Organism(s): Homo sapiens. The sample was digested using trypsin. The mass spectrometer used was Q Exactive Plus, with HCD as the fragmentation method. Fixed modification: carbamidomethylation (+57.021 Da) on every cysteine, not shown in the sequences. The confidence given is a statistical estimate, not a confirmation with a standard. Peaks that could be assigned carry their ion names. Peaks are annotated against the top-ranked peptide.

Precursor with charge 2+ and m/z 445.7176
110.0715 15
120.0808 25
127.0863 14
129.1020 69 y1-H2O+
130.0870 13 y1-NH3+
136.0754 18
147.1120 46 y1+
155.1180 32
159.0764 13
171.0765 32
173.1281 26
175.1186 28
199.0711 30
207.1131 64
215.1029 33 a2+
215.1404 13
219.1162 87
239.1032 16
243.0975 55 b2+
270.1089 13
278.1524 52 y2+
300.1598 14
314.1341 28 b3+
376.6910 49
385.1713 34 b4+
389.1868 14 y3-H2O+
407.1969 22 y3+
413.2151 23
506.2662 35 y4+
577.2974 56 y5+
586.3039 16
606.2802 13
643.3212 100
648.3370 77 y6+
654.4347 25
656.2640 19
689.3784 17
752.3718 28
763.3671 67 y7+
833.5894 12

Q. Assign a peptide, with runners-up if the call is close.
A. [+26.0157]-TDAAVEMK
Assignment confidence: high, 85%
Runners-up: none

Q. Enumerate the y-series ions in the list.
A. y1, y2, y3, y4, y5, y6 and y7.

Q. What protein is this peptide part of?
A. Drebrin (DBN1, Q16643), residues 166 to 173.

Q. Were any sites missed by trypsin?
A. It has none.

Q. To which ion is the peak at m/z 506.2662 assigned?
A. m/z 506.2662 is identified as y4+, representing the last 4 residues (VEMK), charge 1+.